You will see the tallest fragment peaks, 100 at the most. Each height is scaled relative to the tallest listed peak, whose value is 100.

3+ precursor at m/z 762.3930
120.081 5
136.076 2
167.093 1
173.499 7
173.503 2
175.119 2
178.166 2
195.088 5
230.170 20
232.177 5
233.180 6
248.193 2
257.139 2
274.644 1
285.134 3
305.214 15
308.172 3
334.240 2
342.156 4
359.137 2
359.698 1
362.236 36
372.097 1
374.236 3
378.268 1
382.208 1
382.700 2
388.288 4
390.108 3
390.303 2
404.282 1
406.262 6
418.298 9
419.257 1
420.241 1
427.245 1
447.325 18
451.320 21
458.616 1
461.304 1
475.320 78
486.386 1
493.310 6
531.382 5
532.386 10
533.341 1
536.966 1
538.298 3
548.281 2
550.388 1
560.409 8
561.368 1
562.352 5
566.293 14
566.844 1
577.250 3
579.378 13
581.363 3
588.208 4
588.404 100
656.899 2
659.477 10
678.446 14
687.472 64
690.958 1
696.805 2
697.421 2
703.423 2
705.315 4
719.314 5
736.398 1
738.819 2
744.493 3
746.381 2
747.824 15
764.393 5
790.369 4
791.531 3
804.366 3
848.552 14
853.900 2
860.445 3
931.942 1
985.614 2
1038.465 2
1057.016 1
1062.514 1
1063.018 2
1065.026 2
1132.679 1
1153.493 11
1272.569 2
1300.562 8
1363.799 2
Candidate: (tmtpro)-TC(cam)PTC(cam)NDFHGLVQK(tmtpro) [0.99]
Mods: a TMTpro tag on the N-terminus, carbamidomethylation on C2, carbamidomethylation on C5 and a TMTpro tag on K14 | Calculated monoisotopic mass: 2284.1590 Da | Share of listed intensity explained: 31% | Cleavages seen: 11 of 13 | Measured neutral mass: 2284.157 Da | Residues whose order the peaks leave open: P3-T4, C5-N6
Fragment assignments: 120.081 imm. F | 305.214 cleaved tag | 308.172 internal HGL | 342.156 internal FHG | 359.137 internal C(cam)PT | 378.268 a1 | 390.108 internal C(cam)ND | 406.262 b1 | 451.320 y1 | 493.310 y6²⁺ | 538.298 a2 | 548.281 b2-H2O | 561.368 y2-H2O | 562.352 y2-NH3 | 566.293 b2 | 566.844 y7²⁺ | 579.378 y2 | 588.208 internal PTC(cam)ND | 678.446 y3 | 719.314 b9²⁺ | 736.398 a4 | 738.819 b10-H2O²⁺ | 746.381 b4-H2O | 747.824 b10²⁺ | 764.393 b4 | 791.531 y4 | 804.366 b11²⁺ | 848.552 y5 | 853.900 b12²⁺ | 860.445 y12²⁺ | 931.942 y13-NH3²⁺ | 985.614 y6 | 1038.465 b6 | 1132.679 y7 | 1153.493 b7 | 1272.569 a8 | 1300.562 b8

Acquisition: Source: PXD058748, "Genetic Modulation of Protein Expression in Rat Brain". The specimen is from Rattus norvegicus. The sample: material: whole brain. Proteolysis: trypsin. Tandem mass spectra were obtained on Orbitrap Fusion by means of HCD fragmentation.